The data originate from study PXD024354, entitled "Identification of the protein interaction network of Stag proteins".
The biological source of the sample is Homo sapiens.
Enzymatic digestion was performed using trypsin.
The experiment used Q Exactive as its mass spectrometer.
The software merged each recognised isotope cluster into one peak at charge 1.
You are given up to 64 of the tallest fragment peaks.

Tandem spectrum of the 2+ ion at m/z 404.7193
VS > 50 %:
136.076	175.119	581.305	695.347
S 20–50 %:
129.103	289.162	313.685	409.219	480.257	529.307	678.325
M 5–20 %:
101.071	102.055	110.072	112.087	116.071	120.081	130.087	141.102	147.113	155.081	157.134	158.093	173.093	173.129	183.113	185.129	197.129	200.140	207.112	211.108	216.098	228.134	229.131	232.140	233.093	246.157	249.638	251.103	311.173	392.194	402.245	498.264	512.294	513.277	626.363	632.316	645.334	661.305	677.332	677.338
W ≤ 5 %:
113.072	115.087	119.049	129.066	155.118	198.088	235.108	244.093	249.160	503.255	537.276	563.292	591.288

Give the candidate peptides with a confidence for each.
* INTAYAR (very high)

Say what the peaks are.
Imm-Y 136.076, y1 175.119, y5 581.305, y6 695.347, y3 409.219, y6-NH3 678.325, y4 480.257, b2 228.134, y1-NH3 158.093, b2-NH3 211.108, y6-H2O 677.338, y2 246.157, y2-NH3 229.131, b3-H2O 311.173, y3-NH3 392.194, internal NT 216.098, Imm-R-NH3 112.087, a2 200.140, internal TA 173.093, internal AY-CO 207.112, internal TA-H2O 155.081, internal AY 235.108, internal NT-H2O 198.088